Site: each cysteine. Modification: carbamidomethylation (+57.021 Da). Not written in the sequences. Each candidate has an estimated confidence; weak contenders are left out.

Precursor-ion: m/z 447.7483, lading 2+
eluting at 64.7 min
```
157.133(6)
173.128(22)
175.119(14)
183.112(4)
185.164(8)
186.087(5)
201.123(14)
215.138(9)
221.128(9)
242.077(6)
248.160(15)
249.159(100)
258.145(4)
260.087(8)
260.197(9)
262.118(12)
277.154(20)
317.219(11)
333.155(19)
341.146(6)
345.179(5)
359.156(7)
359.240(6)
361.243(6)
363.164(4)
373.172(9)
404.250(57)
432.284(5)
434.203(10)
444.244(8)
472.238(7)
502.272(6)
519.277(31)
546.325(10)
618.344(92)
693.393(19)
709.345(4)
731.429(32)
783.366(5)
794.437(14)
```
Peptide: YLVDSGLK (firm)
Chemical formula: C41H67N9O13
Calculated monoisotopic mass: 893.4858 Da
Mass error: -4.2 ppm
Intensity explained: 60%
Cleavages seen: 6 of 7
From protein: Uncharacterized protein (SPO1046, Q5LUK8)
Protein positions: 10-17
Taxon: Ruegeria pomeroyi
Precursor neutral mass: 893.482 Da
Residues whose order the peaks leave open: L7-K8
Explained peaks: 242.077 is DSG-18 internal | 249.159 is a2 | 258.145 is SGL internal | 260.087 is DSG internal | 260.197 is y2 | 277.154 is b2 | 317.219 is y3 | 359.156 is VDSG internal | 373.172 is DSGL internal | 404.250 is y4 | 519.277 is y5 | 618.344 is y6 | 731.429 is y7

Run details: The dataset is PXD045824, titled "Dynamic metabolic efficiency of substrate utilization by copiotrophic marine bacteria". The study's record names Alteromonas macleodii and Ruegeria pomeroyi DSS-3. Sample details: strain: DSS-3; material: cells; medium: acetate. Digestion enzyme: trypsin. The data come from Orbitrap Fusion.